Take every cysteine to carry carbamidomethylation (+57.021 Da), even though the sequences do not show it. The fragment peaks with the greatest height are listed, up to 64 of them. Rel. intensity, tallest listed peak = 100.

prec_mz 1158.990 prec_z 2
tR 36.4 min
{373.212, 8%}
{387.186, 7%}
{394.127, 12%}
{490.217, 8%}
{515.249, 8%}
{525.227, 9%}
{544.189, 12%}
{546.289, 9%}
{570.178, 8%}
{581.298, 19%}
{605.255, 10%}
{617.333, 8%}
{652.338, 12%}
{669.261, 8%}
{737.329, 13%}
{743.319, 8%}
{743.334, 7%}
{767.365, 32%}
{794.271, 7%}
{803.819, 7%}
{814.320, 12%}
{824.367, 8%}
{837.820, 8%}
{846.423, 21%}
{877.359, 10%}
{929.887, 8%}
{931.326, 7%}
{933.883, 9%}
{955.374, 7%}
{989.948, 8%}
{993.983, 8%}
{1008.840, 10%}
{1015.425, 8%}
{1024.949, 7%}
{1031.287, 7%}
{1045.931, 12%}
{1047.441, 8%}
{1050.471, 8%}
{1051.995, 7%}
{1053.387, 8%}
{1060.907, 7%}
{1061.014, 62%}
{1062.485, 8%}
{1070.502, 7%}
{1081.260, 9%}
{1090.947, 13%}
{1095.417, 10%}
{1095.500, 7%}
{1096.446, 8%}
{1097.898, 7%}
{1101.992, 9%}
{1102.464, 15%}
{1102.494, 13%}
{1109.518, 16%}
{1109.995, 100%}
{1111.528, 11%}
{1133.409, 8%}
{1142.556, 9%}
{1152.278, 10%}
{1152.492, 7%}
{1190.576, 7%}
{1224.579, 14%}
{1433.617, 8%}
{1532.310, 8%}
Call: HSSGIVADLS[+79.9663]EQS[+79.9663]LKDGEER (90%)
Mods: phosphorylation on S10 and phosphorylation on S13 | Calculated monoisotopic mass: 2315.9672 Da | Protein: Protein phosphatase 1 regulatory subunit 7 (PPP1R7, Q15435) | Measured neutral mass: 2315.965 Da
Labelled peaks: 490.217 y4; 581.298 b6; 605.255 y5; 652.338 b7; 767.365 b8; 846.423 y7; 933.883 b17-H2O++; 1047.441 b10; 1109.995 precursor-H3PO4++

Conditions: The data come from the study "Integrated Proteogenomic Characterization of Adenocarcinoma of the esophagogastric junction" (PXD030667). Taxon: Homo sapiens. Digest: trypsin. The mass spectrometer was autoflex.